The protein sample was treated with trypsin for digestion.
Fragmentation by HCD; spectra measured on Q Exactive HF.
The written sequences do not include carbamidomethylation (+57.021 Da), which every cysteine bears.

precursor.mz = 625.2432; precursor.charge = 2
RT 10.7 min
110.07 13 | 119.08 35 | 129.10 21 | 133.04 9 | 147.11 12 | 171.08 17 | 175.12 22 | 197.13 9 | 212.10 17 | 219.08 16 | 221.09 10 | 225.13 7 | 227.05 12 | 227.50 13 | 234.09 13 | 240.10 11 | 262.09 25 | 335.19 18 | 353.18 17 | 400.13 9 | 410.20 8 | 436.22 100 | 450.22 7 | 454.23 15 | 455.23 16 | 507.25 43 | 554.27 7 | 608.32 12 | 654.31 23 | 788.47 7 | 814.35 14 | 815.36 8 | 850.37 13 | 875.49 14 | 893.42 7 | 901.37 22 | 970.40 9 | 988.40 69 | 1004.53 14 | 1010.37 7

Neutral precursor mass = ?
1248.472 Da, which is the difference m/z − 1.00728 multiplied by 2.

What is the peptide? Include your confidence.
TCSSCFGDSTK (99%)

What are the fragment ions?
129.10 y1-H2O+; 133.04 immonium C(cam); 147.11 y1+; 234.09 a2+; 262.09 b2+; 335.19 y3+; 450.22 y4+; 654.31 y6+; 814.35 y7+; 901.37 y8+; 970.40 y9-H2O+; 988.40 y9+

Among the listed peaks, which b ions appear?
b2.